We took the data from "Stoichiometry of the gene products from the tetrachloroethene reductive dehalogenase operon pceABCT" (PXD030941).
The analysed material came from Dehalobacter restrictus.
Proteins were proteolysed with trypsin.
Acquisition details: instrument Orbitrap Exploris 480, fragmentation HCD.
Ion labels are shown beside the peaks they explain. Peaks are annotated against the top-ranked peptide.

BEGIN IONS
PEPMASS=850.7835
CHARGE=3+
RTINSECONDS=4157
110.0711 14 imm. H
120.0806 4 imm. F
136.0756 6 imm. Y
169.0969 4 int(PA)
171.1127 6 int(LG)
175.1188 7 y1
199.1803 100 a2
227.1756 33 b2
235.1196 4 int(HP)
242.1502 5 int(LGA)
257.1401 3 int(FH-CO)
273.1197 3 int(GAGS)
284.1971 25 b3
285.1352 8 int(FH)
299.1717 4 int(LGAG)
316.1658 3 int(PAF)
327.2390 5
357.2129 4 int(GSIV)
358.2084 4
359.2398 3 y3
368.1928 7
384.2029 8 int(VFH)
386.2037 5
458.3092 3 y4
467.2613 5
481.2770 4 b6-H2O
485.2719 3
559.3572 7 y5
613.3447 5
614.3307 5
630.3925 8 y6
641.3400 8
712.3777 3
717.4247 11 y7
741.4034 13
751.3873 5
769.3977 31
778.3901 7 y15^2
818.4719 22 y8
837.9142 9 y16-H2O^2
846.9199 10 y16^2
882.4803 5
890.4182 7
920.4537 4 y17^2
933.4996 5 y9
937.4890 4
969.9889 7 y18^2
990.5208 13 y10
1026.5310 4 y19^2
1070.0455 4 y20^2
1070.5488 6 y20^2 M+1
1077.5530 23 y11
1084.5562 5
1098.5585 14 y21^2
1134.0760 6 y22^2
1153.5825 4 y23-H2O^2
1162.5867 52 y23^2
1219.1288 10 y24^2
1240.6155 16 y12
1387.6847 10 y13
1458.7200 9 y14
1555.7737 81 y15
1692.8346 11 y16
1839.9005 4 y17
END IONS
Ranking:
1) ILGAGSIVFHPAFYSGDTSATVLAR | very strong, 99%
Elemental formula: C117H180N30O34; Precursor mass error: +0.3 ppm; Cleavages seen: 23 of 24; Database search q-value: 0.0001; From protein: TIM barrel protein (GQ588_05745, A0A857DIL8); Taxon: Dehalobacter restrictus; Residues the ladder does not order: L23-A24